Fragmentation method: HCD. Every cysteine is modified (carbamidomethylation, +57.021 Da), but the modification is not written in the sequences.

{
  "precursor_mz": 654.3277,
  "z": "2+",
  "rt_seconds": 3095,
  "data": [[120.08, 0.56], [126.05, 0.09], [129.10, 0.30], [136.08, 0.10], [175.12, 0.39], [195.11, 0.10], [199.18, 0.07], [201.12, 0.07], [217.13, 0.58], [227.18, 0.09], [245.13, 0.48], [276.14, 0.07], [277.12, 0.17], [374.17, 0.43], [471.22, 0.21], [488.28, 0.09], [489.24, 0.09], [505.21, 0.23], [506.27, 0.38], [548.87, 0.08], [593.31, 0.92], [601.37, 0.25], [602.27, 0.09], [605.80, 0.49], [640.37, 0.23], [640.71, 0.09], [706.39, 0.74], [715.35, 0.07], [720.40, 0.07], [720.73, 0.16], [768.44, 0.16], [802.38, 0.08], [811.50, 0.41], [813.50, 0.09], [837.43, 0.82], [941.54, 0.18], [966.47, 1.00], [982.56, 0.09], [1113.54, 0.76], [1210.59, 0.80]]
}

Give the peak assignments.
966.47 -> y8, 593.31 -> y5, 837.43 -> y7, 1210.59 -> y10, 1113.54 -> y9, 706.39 -> y6, 217.13 -> int(PF-CO), 120.08 -> F immonium, 605.80 -> y10++, 245.13 -> int(PF), 374.17 -> int(PFE), 175.12 -> y1, 506.27 -> y4, 505.21 -> int(PFEM), 471.22 -> b4, 277.12 -> int(FE), 195.11 -> b2, 602.27 -> b5, 489.24 -> y4-NH3, 802.38 -> b7, 201.12 -> int(LS), 715.35 -> b6

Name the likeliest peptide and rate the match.
PPFEMLSPSFR (prob. 0.99)